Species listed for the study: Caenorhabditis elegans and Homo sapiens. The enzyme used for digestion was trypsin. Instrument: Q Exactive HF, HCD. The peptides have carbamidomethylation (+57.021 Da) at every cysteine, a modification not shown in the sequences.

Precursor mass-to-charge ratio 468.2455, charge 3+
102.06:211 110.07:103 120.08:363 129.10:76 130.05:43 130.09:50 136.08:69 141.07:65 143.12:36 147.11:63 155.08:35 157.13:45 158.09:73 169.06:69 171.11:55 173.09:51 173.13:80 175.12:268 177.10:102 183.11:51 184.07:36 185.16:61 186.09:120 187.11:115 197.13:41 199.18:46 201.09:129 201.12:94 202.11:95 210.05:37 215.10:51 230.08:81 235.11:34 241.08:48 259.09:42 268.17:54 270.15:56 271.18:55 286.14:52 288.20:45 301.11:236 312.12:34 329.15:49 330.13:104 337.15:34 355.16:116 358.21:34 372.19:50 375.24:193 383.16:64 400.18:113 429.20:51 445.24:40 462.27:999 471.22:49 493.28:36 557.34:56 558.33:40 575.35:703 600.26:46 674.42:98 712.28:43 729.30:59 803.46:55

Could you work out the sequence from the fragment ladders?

From precursor m/z 468.2455 and charge 3+, the neutral mass comes to 1401.715 Da.

y ladder from the C-terminus, baseline water + proton = 19.018:
y1 175.12: +156.10 = R
y2 288.20: +113.08 = L/I
y3 375.24: +87.04 = S
y4 462.27: +87.03 = S
y5 575.35: +113.08 = L/I
y6 674.42: +99.07 = V
y7 803.46: +129.04 = E
MH+ - last y ion: 599.26 = a gap, left open

The b series is read from the N-terminus and starts from a proton (1.007):
b2 186.09: +185.08 = a gap that may be A + N, or G + Q (this step gives no order)
b3 301.11: +115.02 = D
b4 400.18: +99.07 = V
b5 471.22: +71.04 = A
b6 600.26: +129.04 = E
b7 729.30: +129.04 = E

From these steps alone: [185.08]DVAEEVLSSLR. Leu and Ile weigh the same, so both are written L.

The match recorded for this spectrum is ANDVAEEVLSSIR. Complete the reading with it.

The gap of 185.08 is AN, calculated 185.080.
Its calculated mass is 1401.710 Da, and the precursor gives 1401.715.

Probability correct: 0.99
What each peak is:
175.12	y1
288.20	y2
375.24	y3
462.27	y4
575.35	y5
674.42	y6
803.46	y7
186.09	b2
301.11	b3
400.18	b4
471.22	b5
600.26	b6
729.30	b7
271.18	y2-NH3
358.21	y3-NH3
445.24	y4-NH3
557.34	y5-H2O
558.33	y5-NH3
169.06	b2-NH3
383.16	b4-NH3
712.28	b7-NH3
158.09	a2
372.19	a4
143.12	internal VA-CO
171.11	internal VA
173.09	internal AE-CO
173.13	internal LS-CO
183.11	internal LS-H2O
187.11	internal DV-CO
201.09	internal AE
201.12	internal LS
215.10	internal DV
230.08	internal ND
241.08	internal EE-H2O
259.09	internal EE
286.14	internal DVA
312.12	internal AEE-H2O
329.15	internal NDV
330.13	internal AEE
429.20	internal VAEE
102.06	Imm-E